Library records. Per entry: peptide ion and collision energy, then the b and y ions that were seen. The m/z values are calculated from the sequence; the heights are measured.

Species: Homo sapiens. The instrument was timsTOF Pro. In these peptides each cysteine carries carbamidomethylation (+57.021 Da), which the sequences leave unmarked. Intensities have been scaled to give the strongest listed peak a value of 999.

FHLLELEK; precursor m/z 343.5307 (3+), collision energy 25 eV
276.155 573 y2
285.135 999 b2
389.239 695 y3
398.219 804 b3
518.282 573 y4
640.345 451 b5

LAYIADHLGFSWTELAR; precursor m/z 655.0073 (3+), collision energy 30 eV
348.192 999 b3
461.276 791 b4
488.283 905 y4
505.259 926 y8++
589.330 905 y5
590.311 416 y10++
647.340 104 b6
658.841 677 y11++
751.873 905 y13++
775.410 208 y6
808.415 114 y14++
862.442 947 y7
889.947 884 y15++
925.465 853 y16++
1066.532 853 y9

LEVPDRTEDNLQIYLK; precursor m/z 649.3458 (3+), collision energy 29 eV
243.134 205 b2
342.202 382 b3
536.344 377 y4
696.878 388 y11++
705.847 845 b12++
802.918 777 y13++
852.452 548 y14++
891.530 205 y7
916.973 999 y15++